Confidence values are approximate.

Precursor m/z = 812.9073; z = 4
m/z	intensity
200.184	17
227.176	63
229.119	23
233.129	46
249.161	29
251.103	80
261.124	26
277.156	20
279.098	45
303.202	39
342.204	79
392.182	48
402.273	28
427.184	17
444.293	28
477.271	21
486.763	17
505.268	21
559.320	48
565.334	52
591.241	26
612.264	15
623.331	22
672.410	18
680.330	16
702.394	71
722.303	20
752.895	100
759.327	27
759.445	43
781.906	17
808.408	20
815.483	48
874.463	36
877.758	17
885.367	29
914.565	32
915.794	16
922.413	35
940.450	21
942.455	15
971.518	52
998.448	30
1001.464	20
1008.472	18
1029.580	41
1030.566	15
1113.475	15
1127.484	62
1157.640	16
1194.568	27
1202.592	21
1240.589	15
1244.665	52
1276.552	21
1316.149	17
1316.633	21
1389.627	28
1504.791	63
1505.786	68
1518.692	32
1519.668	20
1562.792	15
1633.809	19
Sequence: ILDYINEYK(cm)EYLEPYSQDVLHYVGVK [leaning, 65%]
Observed mass: 3247.600 Da
Matched peaks: y3 +GVK 303.202; y4 +V 402.273; y5 +Y 565.334; y6 +H 702.394; y7 +L 815.483; y9 +DV 1029.580; y10 +Q 1157.640; y11 +S 1244.665; y13 +PY 1504.791; y13++ 752.895; y14 +E 1633.809; y17+++ +EYL 680.330; y19++ +YK(cm) 1194.568; y21++ +NE 1316.149; y21+++ 877.758; b2 +IL 227.176; b3 +D 342.204; b4 +Y 505.268; b12++ 808.408; a4 477.271; int(LDY) 392.182; int(PYSQD) 591.241; y13 13C 1505.786

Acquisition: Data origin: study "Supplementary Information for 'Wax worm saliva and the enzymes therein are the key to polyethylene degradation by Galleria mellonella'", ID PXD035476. organism=Galleria mellonella. The proteins underwent trypsin digestion. The instrument was Q Exactive HF.